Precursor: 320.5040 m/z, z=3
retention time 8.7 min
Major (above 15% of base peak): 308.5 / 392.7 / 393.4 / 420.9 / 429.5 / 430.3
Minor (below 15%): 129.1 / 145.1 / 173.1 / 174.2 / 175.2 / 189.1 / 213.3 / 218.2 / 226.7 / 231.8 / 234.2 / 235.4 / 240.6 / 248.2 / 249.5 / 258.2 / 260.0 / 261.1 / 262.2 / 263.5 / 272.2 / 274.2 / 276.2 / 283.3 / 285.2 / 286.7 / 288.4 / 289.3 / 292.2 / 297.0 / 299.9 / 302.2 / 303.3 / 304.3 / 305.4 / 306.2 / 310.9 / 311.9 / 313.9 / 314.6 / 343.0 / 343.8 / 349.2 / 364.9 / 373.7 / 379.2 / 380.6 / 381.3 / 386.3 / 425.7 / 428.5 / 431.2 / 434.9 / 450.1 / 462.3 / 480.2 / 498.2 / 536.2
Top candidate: TSHTAIMAK (prob. 0.90)
Mods: none | Precursor mass error: -0.4 ppm | Bond coverage: 4 of 8 | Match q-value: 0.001
Ion assignments:
- 429.5: y8^2
- 420.9: y8-H2O^2
- 349.2: y3
- 314.6: parent-H2O^3
- 462.3: y4
- 218.2: y2

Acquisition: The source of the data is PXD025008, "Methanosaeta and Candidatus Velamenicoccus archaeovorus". The protease used was trypsin. For these measurements the instrument was LTQ Orbitrap Velos and fragmentation was done by CID. The fragment scans are low resolution (about ±0.5 m/z).